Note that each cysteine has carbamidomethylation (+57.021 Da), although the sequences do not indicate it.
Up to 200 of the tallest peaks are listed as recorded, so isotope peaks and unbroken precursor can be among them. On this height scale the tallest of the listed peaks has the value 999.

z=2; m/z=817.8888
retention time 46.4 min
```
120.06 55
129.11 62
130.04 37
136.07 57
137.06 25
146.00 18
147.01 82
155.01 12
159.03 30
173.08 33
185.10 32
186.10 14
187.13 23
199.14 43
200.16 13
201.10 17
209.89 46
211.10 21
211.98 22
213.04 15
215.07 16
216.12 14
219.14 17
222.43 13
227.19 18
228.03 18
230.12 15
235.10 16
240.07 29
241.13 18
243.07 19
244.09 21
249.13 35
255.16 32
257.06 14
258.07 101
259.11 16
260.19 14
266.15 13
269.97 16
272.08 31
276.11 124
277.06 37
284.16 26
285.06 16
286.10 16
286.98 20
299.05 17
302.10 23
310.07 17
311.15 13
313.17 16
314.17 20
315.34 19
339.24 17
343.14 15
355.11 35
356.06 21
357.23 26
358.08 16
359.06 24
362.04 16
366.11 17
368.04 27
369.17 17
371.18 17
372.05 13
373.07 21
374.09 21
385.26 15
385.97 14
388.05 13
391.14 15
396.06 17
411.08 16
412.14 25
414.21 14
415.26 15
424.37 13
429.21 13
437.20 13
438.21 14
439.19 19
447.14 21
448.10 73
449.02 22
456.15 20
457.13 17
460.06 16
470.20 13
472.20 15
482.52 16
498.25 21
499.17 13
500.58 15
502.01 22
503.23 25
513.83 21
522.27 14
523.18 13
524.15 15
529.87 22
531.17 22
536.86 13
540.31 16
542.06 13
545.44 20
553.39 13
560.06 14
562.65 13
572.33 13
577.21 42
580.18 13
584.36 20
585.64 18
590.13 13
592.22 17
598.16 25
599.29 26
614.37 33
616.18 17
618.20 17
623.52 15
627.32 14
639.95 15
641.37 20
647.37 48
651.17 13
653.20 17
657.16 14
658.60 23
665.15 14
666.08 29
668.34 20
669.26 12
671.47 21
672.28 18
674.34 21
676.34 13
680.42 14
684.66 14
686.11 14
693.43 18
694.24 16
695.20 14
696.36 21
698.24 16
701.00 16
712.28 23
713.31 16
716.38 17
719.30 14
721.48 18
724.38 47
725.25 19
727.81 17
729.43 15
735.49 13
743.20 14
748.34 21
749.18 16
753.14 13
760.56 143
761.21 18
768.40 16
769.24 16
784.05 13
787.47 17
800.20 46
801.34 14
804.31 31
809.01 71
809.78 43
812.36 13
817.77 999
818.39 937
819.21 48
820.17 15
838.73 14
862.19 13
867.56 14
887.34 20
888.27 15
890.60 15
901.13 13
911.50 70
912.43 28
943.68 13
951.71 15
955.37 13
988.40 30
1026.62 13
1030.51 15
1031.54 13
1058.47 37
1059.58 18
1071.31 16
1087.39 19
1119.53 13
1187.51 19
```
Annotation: [(147.01, "y1"), (276.11, "y2"), (391.14, "y3"), (448.10, "y4"), (577.21, "y5"), (724.38, "y6"), (887.34, "y7"), (988.40, "y8"), (1087.39, "y9"), (760.56, "y12^2"), (272.08, "b2"), (385.26, "b3"), (647.37, "b5"), (748.34, "b6"), (911.50, "b7"), (1058.47, "b8"), (1187.51, "b9"), (129.11, "y1-H2O"), (255.16, "b2-NH3"), (531.17, "b4-NH3"), (244.09, "a2"), (357.23, "a3"), (809.01, "p-H2O^2"), (120.06, "F immonium"), (136.07, "Y immonium"), (449.02, "y4 iso1"), (725.25, "y6 iso1"), (888.27, "y7 iso1"), (912.43, "b7 iso1"), (1059.58, "b8 iso1")]
Candidate: DRLYVTYFEGDEK 99%
Formula: C74H107N17O25
Theoretical neutral mass: 1633.7624 Da
Mass error: +0.4 ppm
Protein match: Alanine--tRNA ligase, mitochondrial (ALA1, P40825)
Location: 160-172
Protein's organism: Saccharomyces cerevisiae
Residues the ladder does not order: none

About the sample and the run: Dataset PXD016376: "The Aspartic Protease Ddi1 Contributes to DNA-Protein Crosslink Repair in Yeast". The sample comes from Saccharomyces cerevisiae. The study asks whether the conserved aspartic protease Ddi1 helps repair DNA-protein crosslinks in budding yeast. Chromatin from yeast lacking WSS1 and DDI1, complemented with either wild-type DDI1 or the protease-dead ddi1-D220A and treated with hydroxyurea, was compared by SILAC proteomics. Recorded for this sample: material: chromatin fraction. Digestion: trypsin. Instrument and fragmentation method: Orbitrap Fusion, HCD. Fragments were measured at unit resolution, so match them within 0.5 m/z.